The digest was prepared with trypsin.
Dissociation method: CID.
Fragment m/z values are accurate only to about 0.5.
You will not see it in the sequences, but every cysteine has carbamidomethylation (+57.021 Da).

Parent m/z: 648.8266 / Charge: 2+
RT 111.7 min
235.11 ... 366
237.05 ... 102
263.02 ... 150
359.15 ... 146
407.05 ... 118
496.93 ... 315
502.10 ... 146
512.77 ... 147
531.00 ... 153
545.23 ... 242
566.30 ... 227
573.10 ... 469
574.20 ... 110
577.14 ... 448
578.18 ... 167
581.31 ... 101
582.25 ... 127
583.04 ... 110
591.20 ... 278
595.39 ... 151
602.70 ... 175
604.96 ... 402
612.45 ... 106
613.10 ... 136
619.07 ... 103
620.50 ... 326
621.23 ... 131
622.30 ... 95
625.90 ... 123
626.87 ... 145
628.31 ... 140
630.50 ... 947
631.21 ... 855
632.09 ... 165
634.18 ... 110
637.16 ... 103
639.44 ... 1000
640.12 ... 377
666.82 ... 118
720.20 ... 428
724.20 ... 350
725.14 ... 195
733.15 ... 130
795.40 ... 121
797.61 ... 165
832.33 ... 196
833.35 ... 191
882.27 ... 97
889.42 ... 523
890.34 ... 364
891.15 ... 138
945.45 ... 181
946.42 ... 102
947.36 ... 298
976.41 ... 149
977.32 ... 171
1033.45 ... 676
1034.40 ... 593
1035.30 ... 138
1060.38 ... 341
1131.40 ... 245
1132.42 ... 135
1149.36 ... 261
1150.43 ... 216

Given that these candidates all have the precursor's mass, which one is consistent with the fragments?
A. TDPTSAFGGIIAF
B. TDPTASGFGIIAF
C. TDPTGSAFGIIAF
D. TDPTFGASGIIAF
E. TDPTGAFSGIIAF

Answer: A
Matching the b and y ions to the spectrum gives 11 for A, 8 for B, 6 for C, 6 for D and 5 for E.

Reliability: 98%
Annotated peaks: 237.05 y2 | 502.10 b5 | 573.10 b6 | 574.20 b6 iso1 | 577.14 y6 | 578.18 y6 iso1 | 639.44 p-H2O++ | 720.20 b7 | 724.20 y7 | 725.14 y7 iso1 | 795.40 y8 | 882.27 y9 | 947.36 b10 | 1060.38 b11 | 1131.40 b12 | 1132.42 b12 iso1